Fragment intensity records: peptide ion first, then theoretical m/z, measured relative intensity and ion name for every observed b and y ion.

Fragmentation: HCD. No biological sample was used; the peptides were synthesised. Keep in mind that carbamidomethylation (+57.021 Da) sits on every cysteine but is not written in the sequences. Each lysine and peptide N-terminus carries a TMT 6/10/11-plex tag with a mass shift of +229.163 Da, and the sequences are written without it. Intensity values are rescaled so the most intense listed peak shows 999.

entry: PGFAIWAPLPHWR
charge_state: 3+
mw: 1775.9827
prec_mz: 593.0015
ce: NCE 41
x: [175.119,249.632,298.159,361.198,384.244,498.257,531.313,595.310,602.350,708.394,715.434,805.447,876.484,901.513,972.550,1062.563]
abundance: [110,40,90,70,80,70,460,529,999,70,739,739,190,110,70,70]
label: ["y1","y3^2","y4^2","y2","b2","y3","b3","y4","b4","y5","b5","y6","y7","b6","b7","y8"]

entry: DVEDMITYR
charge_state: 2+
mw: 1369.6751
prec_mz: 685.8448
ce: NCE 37
x: [175.119,338.182,345.197,439.230,444.266,552.314,573.308,683.354,688.335,798.381,819.376,927.424,932.460,1026.492,1033.507]
abundance: [490,70,380,60,100,40,130,659,999,130,589,90,220,330,100]
label: ["y1","y2","b1","y3","b2","y4","b3","y5","b4","y6","b5","y7","b6","y8","b7"]

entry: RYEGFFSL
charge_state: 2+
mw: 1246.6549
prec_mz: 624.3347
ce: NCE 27
x: [132.102,219.134,366.202,386.271,441.737,515.271,558.787,570.292,678.377,735.399,882.467,1029.536,1116.568]
abundance: [100,410,80,40,160,699,999,40,80,50,260,370,90]
label: ["y1","y2","y3","b1","b5^2","b6^2","b7^2","y5","b3","b4","b5","b6","b7"]

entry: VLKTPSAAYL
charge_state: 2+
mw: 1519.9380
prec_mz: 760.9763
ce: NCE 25
x: [295.165,329.239,442.323,542.860,578.379,613.897,621.324,695.429,722.372,799.581,900.628,1079.630,1155.750,1192.714,1226.787]
abundance: [40,120,50,70,240,709,80,999,40,40,70,40,10,60,20]
label: ["y2","b1","b2","b6^2","b7^2","b8^2","y6","b9^2","y7","b3","b4","y8","b7","y9","b8"]

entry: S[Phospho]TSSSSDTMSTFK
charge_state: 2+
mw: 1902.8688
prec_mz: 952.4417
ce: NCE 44
x: [376.276,397.169,523.344,624.392,711.424,842.464,943.512,1145.571]
abundance: [999,180,470,270,210,80,110,40]
label: ["y1","b1","y2","y3","y4","y5","y6","y8"]

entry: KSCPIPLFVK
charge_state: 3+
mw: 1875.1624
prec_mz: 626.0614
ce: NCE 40
x: [294.218,337.734,376.276,416.778,417.749,466.275,475.344,522.817,571.344,587.428,622.413,627.886,674.460,701.420,735.497,832.549,834.491,931.544,945.633,1042.686,1044.628,1254.764,1289.749]
abundance: [30,80,470,10,999,340,300,430,40,60,440,70,50,10,170,729,110,40,20,30,90,10,10]
label: ["b1^2","b2^2","y1","y5^2","b3^2","b4^2","y2","b5^2","b6^2","b1","y3","b7^2","b2","b8^2","y4","y5","b3","b4","y6","y7","b5","b7","y9"]

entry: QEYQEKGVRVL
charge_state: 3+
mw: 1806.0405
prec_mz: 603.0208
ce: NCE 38
x: [231.170,358.229,450.813,487.271,543.361,632.851,650.335,660.896,661.361,710.895,725.417]
abundance: [250,500,500,999,250,749,500,749,999,500,500]
label: ["y2","b1","y6^2","b2","y5","b6^2","b3","y9^2","b7^2","b8^2","y10^2"]

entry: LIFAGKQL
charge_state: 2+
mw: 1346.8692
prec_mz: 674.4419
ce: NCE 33
x: [260.160,343.254,446.776,456.338,544.865,603.407,608.895,617.418,674.440,731.465,745.477,892.545,1005.629]
abundance: [1,37,1,27,14,13,19,4,999,2,13,20,15]
label: ["y2","b1","y6^2","b2","b6^2","b3","b7^2","y3","y4","b5","y5","y6","y7"]